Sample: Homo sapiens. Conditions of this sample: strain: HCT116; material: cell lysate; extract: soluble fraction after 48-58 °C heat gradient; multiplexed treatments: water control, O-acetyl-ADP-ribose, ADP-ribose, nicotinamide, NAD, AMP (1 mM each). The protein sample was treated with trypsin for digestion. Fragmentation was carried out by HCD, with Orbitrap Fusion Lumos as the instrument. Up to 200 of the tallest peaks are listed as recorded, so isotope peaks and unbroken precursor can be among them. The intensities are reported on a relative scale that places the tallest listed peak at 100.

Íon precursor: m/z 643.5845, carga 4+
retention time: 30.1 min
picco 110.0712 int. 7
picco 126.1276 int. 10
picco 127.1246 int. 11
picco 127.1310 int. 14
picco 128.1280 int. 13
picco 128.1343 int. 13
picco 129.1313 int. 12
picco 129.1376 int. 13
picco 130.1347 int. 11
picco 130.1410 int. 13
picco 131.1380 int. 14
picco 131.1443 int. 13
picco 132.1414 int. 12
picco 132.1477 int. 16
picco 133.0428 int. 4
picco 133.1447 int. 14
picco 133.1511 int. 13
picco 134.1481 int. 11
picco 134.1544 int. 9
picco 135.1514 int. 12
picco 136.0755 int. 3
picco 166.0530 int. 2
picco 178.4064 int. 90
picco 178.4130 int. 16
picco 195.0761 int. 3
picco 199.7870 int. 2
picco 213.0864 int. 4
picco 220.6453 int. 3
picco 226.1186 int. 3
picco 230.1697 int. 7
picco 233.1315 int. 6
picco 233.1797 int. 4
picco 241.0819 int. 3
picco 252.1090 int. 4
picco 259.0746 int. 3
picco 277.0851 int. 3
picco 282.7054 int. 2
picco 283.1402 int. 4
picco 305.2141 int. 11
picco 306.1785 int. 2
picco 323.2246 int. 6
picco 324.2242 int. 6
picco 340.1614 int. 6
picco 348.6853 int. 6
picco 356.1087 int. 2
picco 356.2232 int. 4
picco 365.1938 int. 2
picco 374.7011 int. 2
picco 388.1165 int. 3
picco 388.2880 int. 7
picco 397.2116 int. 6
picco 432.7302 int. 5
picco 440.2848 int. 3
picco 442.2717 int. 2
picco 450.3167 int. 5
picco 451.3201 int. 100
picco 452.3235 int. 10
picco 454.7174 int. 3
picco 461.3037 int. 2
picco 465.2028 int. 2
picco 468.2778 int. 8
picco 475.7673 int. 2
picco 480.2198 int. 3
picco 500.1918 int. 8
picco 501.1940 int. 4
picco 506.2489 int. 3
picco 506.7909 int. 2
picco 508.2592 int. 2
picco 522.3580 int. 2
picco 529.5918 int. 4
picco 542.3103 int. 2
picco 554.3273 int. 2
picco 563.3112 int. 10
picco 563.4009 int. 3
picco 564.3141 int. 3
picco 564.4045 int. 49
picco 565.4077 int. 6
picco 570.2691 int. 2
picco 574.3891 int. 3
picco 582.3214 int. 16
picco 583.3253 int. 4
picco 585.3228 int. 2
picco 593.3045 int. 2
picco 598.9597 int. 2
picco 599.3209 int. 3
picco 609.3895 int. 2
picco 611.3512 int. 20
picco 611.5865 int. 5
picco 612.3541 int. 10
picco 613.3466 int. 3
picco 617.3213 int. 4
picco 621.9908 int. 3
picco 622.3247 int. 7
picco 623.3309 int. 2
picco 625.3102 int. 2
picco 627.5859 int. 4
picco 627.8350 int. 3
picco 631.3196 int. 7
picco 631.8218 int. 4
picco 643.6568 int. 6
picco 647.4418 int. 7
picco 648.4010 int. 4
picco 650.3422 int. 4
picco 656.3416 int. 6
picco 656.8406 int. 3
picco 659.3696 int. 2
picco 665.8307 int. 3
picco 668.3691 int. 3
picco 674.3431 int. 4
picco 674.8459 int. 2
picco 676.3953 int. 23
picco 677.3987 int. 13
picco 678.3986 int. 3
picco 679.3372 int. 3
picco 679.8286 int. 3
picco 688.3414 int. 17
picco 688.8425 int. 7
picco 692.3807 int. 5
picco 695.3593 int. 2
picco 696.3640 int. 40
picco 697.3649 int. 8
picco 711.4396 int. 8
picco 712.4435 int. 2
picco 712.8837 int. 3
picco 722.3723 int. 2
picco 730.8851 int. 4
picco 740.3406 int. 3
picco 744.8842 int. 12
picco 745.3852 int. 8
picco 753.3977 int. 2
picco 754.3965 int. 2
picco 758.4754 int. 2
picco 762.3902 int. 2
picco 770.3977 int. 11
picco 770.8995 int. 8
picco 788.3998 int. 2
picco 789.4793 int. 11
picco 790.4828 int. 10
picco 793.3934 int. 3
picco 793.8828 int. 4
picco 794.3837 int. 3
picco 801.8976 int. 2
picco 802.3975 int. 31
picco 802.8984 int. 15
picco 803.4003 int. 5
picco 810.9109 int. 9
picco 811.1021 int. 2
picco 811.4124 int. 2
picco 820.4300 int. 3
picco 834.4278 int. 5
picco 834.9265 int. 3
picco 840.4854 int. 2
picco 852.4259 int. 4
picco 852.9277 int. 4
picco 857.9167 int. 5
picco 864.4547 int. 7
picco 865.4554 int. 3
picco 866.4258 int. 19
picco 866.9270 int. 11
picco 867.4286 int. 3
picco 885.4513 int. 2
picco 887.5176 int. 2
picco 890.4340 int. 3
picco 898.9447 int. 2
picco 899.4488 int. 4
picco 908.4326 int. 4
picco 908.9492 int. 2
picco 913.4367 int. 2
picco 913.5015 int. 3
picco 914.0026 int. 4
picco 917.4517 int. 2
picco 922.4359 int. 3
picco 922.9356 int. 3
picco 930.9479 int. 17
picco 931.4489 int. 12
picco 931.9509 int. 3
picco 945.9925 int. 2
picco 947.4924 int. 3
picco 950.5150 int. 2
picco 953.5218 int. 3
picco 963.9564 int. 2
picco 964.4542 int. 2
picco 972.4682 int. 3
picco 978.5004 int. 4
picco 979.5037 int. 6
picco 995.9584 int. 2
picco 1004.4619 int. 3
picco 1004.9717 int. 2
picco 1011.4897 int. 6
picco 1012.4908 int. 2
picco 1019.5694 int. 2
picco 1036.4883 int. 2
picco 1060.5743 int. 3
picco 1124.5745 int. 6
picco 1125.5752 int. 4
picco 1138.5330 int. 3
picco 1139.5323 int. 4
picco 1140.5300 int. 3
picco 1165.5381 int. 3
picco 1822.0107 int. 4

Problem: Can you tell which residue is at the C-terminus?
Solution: Lysine [K].

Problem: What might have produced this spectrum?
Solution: (tmtpro)-YNNPAM(ox)LHNIDQEM(ox)LK(tmtpro)
Probability correct: 99%

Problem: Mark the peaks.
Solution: [(110.0712, "imm. H"), (126.1276, "reporter ion"), (127.1246, "reporter ion"), (127.1310, "reporter ion"), (128.1280, "reporter ion"), (128.1343, "reporter ion"), (129.1313, "reporter ion"), (129.1376, "reporter ion"), (130.1347, "reporter ion"), (130.1410, "reporter ion"), (131.1380, "reporter ion"), (131.1443, "reporter ion"), (132.1414, "reporter ion"), (132.1477, "reporter ion"), (133.1447, "reporter ion"), (133.1511, "reporter ion"), (134.1481, "reporter ion"), (134.1544, "reporter ion"), (135.1514, "reporter ion"), (136.0755, "imm. Y"), (252.1090, "int(HN)"), (259.0746, "int(EM(ox)-H2O)"), (277.0851, "int(EM(ox))"), (282.7054, "y2(2+)"), (283.1402, "int(NPA)"), (305.2141, "intact tag"), (324.2242, "y3-CH4SO(2+)"), (356.2232, "y3(2+)"), (365.1938, "int(LHN)"), (440.2848, "a1"), (451.3201, "y1"), (452.3235, "y1 13C"), (468.2778, "b1"), (475.7673, "y5-H2O(2+)"), (480.2198, "int(HNID)"), (554.3273, "a2"), (564.4045, "y2"), (565.4077, "y2 13C"), (582.3214, "b2"), (583.3253, "b2 13C"), (627.5859, "p-CH4SO(4+)"), (627.8350, "p-CH4SO(4+) 13C"), (631.3196, "b8(2+)"), (631.8218, "b8(2+) 13C"), (647.4418, "y3-CH4SO"), (668.3691, "a3"), (679.3372, "b3-NH3"), (679.8286, "b9-NH3(2+)"), (688.3414, "b9(2+)"), (688.8425, "b9(2+) 13C"), (696.3640, "b3"), (697.3649, "b3 13C"), (711.4396, "y3"), (712.4435, "y3 13C"), (744.8842, "b10(2+)"), (745.3852, "b10(2+) 13C"), (793.3934, "b11-H2O(2+)"), (793.8828, "b11-NH3(2+)"), (794.3837, "b11-NH3(2+) 13C"), (802.3975, "b11(2+)"), (802.8984, "b11(2+) 13C"), (803.4003, "b11(2+) 13C2"), (840.4854, "y4"), (857.9167, "b12-NH3(2+)"), (864.4547, "b5"), (865.4554, "b5 13C"), (866.4258, "b12(2+)"), (866.9270, "b12(2+) 13C"), (867.4286, "b12(2+) 13C2"), (922.4359, "b13-NH3(2+)"), (922.9356, "b13-NH3(2+) 13C"), (930.9479, "b13(2+)"), (931.4489, "b13(2+) 13C"), (931.9509, "b13(2+) 13C2"), (947.4924, "b6-CH4SO"), (995.9584, "b14-NH3(2+)"), (1004.4619, "b14(2+)"), (1004.9717, "b14(2+) 13C"), (1011.4897, "b6"), (1012.4908, "b6 13C"), (1019.5694, "y6-CH4SO"), (1060.5743, "b7-CH4SO"), (1124.5745, "b7"), (1125.5752, "b7 13C")]

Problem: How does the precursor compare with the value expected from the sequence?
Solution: Error -1.1 ppm vs. calculated m/z 643.5852.

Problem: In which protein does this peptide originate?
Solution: COP9 signalosome complex subunit 3 (COPS3, Q9UNS2), residues 367 to 382.

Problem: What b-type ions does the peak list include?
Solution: b1, b2, b3, b5, b6, b7, b8, b9, b10, b11, b12, b13 and b14.

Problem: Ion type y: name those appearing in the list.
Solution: y1, y2, y3 and y4.